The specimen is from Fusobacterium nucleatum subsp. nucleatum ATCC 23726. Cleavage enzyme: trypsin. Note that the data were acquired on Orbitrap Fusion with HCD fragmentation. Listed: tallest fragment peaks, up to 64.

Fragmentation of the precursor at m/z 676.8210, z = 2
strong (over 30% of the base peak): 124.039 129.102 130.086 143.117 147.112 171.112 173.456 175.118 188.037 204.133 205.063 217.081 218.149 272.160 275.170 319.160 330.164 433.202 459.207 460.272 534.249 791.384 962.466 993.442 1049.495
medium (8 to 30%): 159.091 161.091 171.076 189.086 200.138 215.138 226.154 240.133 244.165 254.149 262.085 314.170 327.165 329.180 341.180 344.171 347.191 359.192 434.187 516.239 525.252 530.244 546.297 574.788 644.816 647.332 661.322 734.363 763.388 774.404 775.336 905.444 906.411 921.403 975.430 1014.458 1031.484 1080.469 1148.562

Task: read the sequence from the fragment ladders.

Neutral precursor mass: 1351.627 Da, from m/z 676.8210 at charge 2+.

y ladder (C-terminus first), start = water + proton (19.018):
y1 147.112: +128.094 = K
y2 218.149: +71.037 = A
y3 275.170: +57.021 = G
y5 546.297: +271.127 = tentatively D + R, order unknown
y6 661.322: +115.025 = D
y7 774.404: +113.082 = L/I
y8 905.444: +131.040 = M
y9 962.466: +57.022 = G
y10 1049.495: +87.029 = S
y11 1148.562: +99.067 = V
Last y ion to whole peptide (MH+): 204.07 = tentatively F + G, or G + M(+15.99), order unknown

These steps get as far as [204.07 Da]VSGMLD[271.127 Da]GAK, leaving the gaps open. I and L are not distinguished.

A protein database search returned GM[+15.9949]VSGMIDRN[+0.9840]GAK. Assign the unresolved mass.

GM[+15.9949] accounts for the 204.07 gap (calc. 204.057).
RN[+0.9840] accounts for the 271.127 gap (calc. 271.128).
Total: 1351.622 Da calculated, 1351.627 Da from the precursor.

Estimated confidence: 0.98
Peak annotations: {"129.102": "y1-H2O", "130.086": "y1-NH3", "147.112": "y1", "200.138": "y2-H2O", "205.063": "b2", "218.149": "y2", "240.133": "b3-CH4SO", "275.170": "y3", "327.165": "b4-CH4SO", "516.239": "y10-H2O^2", "525.252": "y10^2", "546.297": "y5", "574.788": "y11^2", "644.816": "parent-CH4SO^2", "661.322": "y6", "774.404": "y7", "905.444": "y8", "962.466": "y9", "1014.458": "b10-CH4SO", "1031.484": "y10-H2O", "1049.495": "y10", "1148.562": "y11"}